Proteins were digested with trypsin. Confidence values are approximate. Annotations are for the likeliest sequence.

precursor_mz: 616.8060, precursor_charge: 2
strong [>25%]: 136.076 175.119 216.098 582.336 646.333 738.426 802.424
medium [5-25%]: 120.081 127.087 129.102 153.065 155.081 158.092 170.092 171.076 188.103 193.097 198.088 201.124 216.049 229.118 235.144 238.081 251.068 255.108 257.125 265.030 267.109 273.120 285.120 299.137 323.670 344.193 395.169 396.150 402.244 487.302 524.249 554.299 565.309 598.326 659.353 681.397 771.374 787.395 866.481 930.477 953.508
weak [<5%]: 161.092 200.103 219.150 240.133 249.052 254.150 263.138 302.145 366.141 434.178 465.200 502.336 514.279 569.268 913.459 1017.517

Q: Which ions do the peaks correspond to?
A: {"175.12": "y1+", "402.24": "y3+", "646.33": "y5+", "802.42": "y7+", "930.48": "y8+", "1017.52": "y9+", "216.10": "b3+", "158.09": "y1-NH3+", "582.34": "y5-CH4SO+", "738.43": "y7-CH4SO+", "866.48": "y8-CH4SO+", "913.46": "y8-NH3+", "198.09": "b3-H2O+", "285.12": "b4-H2O+", "569.27": "b7-H2O+", "188.10": "a3+", "254.15": "int(GVP)", "255.11": "int(SQG-H2O)", "273.12": "int(SQG)"}

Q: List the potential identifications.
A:
  GGTSQGVPM(ox)NLR, secure, 99%

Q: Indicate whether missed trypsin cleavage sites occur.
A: None.